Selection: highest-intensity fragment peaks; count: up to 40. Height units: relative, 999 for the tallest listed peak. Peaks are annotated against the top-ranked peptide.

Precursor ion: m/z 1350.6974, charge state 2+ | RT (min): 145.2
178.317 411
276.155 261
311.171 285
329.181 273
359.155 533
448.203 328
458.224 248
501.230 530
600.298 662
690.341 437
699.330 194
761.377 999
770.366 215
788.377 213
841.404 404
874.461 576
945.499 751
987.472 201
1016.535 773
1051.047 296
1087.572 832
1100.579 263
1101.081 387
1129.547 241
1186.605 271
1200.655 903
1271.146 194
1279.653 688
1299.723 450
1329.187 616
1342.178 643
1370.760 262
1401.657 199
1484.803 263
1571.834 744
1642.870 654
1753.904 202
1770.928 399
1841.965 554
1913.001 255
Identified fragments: y2 at 276.155, b3-H2O at 311.171, b3 at 329.181, internal SVGD at 359.155, y4 at 448.203, b5 at 501.230, b6 at 600.298, y6 at 690.341, y7 at 761.377, b8-H2O at 770.366, b8 at 788.377, b9-H2O at 841.404, y8 at 874.461, y9 at 945.499, y10 at 1016.535, y22++ at 1051.047, y11 at 1087.572, y23++ at 1100.579, y23++ M+1 at 1101.081, b12 at 1129.547, y25++ at 1186.605, y12 at 1200.655, y27-NH3++ at 1271.146, y27++ at 1279.653, y13 at 1299.723, p-NH3++ at 1342.178, y14 at 1370.760, b15 at 1401.657, y15 at 1484.803, y16 at 1571.834, y17 at 1642.870, y18-NH3 at 1753.904, y18 at 1770.928, y19 at 1841.965, y20 at 1913.001
Proposed peptides:
- [+43.0058]-VSVGDVSTAAQASNAVLAAAIANKGDEK (80%)
- something unlisted (20%)
Neutral mass: 2699.380 Da

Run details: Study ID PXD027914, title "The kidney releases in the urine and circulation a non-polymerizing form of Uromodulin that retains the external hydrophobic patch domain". Conditions of this sample: organism: Homo sapiens; method: Orbitrap Fusion Lumos, trypsin digest, EThcD. The digestion used trypsin. Peptide fragmentation: HCD.